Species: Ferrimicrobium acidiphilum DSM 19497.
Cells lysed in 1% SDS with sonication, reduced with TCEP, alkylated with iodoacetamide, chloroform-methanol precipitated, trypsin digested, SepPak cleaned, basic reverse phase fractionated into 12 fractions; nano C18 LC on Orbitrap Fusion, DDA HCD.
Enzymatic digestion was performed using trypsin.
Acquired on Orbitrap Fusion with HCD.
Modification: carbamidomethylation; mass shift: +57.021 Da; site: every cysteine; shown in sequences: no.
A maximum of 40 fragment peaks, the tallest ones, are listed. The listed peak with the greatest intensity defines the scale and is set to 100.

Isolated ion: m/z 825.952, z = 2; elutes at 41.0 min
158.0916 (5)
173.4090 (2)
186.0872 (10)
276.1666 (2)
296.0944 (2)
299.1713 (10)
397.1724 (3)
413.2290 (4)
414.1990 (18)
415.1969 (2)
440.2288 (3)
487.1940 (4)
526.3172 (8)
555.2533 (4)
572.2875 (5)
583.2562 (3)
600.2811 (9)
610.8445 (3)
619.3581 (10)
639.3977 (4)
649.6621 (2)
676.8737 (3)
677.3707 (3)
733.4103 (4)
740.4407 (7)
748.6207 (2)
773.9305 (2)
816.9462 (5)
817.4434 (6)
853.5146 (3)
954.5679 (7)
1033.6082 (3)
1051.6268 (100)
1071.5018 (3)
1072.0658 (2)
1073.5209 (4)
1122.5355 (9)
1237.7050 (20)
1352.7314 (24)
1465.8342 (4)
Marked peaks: 276.1666 y2; 413.2290 y3; 526.3172 y4; 639.3977 y5; 740.4407 y6; 853.5146 y7; 954.5679 y8; 1051.6268 y9; 1237.7050 y10; 619.3581 y10++; 1352.7314 y11; 676.8737 y11++; 1465.8342 y12; 733.4103 y12++; 186.0872 b2; 299.1713 b3; 414.1990 b4; 600.2811 b5; 1033.6082 y9-H2O; 610.8445 y10-NH3++; 397.1724 b4-NH3; 583.2562 b5-NH3; 158.0916 a2; 816.9462 parent-H2O++; 817.4434 parent-NH3++; 415.1969 internal LDW; 677.3707 y11++ isotope
Assignment: NALDWPTLTLLHTR
Posterior probability: 99%
Theoretical neutral mass: 1649.8889 Da; Explained intensity: 86%; Bonds covered: 11 of 13; From protein: Putative enoyl-CoA hydratase echA8 (echA83, A0A0D8FVV3); Location: 26-39; Measured neutral mass: 1649.889 Da